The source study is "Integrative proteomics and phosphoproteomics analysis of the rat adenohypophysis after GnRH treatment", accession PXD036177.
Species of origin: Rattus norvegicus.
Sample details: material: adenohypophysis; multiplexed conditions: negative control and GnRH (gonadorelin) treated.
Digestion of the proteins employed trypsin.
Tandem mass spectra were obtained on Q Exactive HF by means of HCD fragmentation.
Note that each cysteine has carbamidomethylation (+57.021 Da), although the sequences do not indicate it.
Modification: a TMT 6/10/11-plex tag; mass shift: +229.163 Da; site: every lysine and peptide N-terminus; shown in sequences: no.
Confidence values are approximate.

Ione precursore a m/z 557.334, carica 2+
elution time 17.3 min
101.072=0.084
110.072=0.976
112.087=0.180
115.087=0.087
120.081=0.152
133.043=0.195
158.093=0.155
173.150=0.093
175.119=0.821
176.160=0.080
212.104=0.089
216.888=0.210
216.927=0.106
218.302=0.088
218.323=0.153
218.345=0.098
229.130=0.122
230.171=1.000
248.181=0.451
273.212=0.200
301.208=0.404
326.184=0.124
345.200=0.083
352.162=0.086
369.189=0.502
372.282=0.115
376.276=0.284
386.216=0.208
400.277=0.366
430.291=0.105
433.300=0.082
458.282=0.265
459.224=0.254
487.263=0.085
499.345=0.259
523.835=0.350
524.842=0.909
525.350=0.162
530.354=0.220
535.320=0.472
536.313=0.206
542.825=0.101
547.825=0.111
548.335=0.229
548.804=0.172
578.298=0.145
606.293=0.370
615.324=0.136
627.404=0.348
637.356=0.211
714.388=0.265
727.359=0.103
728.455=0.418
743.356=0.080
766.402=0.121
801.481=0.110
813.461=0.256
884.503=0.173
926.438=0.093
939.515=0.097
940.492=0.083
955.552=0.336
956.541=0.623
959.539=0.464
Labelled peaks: {"101.072": "imm(Q)", "112.087": "imm(R-NH3)", "158.093": "y1-NH3", "175.119": "y1", "212.104": "internal-PGG", "230.171": "tag ion", "273.212": "a1", "301.208": "b1", "369.189": "y4-NH3", "372.282": "a2", "386.216": "y4", "400.277": "b2", "487.263": "y5", "499.345": "b3", "615.324": "y6", "627.404": "b4", "714.388": "y7", "728.455": "b5", "813.461": "y8"}
Interpretation: AVVQTPGGR, 0.99
PTMs: only the fixed ones
Monoisotopic mass: 1112.6505 Da